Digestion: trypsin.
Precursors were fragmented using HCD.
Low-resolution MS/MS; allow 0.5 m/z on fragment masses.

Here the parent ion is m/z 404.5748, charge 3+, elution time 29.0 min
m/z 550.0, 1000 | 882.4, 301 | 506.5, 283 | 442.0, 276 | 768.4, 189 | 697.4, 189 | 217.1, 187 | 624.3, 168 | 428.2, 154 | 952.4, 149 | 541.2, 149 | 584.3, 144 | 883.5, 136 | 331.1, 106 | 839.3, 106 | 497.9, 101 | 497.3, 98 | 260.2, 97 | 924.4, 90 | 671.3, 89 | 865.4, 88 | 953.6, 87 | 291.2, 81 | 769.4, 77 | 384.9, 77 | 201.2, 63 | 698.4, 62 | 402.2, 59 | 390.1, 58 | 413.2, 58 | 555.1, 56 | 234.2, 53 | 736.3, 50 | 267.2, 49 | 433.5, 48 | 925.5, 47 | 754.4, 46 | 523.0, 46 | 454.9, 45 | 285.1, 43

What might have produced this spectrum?
LSENALRPALK (very high, 99%)

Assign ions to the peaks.
- 201.2: b2+
- 260.2: y2+
- 331.1: y3+
- 384.9: y7++
- 428.2: y4+
- 442.0: y8++
- 506.5: y9++
- 541.2: y10-NH3++ or y10-H2O++
- 550.0: y10++
- 584.3: y5+
- 697.4: y6+
- 698.4: y6+ isotope
- 768.4: y7+
- 769.4: y7+ isotope
- 865.4: y8-NH3+
- 882.4: y8+
- 883.5: y8+ isotope
- 952.4: b9+
- 953.6: b9+ isotope

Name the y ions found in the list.
y2, y3, y4, y5, y6, y7, y8, y9 and y10.

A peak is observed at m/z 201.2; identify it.
Peak m/z 201.2 -> b2+: the first 2 residues (LS), charge 1+.

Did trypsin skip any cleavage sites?
There are none.

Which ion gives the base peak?
The ion y10++ accounts for m/z 550.0: the last 10 residues (SENALRPALK), charge 2+.